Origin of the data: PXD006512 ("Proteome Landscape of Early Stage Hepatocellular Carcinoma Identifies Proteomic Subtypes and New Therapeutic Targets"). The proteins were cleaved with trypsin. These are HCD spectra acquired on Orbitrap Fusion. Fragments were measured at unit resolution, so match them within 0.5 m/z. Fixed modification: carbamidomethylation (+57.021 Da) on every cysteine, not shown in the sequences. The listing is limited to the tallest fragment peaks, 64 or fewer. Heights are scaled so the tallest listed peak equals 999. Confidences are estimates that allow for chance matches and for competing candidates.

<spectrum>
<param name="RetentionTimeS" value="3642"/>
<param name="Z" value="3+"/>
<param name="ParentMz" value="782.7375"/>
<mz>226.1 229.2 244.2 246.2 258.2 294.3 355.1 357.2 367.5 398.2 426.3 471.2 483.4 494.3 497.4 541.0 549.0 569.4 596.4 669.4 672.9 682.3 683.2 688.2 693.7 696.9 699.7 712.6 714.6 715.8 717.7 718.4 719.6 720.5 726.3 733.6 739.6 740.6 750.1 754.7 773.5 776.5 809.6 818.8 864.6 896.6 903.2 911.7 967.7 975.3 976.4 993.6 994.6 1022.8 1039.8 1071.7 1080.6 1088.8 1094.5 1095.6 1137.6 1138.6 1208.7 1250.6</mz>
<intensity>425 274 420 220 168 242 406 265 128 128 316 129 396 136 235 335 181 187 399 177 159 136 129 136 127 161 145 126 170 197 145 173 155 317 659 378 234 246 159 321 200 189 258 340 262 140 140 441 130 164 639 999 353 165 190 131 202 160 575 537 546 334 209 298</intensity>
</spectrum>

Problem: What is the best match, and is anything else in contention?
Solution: VAPQEWQGSLLGSPYHLGPGPR (99%)

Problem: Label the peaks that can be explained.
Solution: y(7)++ (367.5) | y(4) (426.3) | y(5) (483.4) | y(10)++ (541.0) | b(10)++ (549.0) | y(11)++ (569.4) | y(6) (596.4) | y(13)++ (682.3) | y(7) (733.6) | y(21)+++ (750.1) | y(15)++ (754.7) | y(16)-H2O++ (809.6) | y(16)++ (818.8) | y(8) (896.6) | y(17)++ (911.7) | y(18)++ (976.4) | y(9) (993.6) | y(9) 13C (994.6) | y(10) (1080.6) | y(20)++ (1088.8) | y(11) (1137.6) | y(11) 13C (1138.6) | y(12) (1250.6)

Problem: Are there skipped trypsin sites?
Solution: No.

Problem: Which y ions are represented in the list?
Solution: y4, y5, y6, y7, y8, y9, y10, y11, y12, y13, y15, y16, y17, y18, y20 and y21.

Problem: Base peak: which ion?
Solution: m/z 993.6 corresponds to y(9), i.e. the last 9 residues (PYHLGPGPR), charge 1+.

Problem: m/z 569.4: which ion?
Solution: The ion at m/z 569.4 is y(11)++, corresponding to the last 11 residues (GSPYHLGPGPR), charge 2+.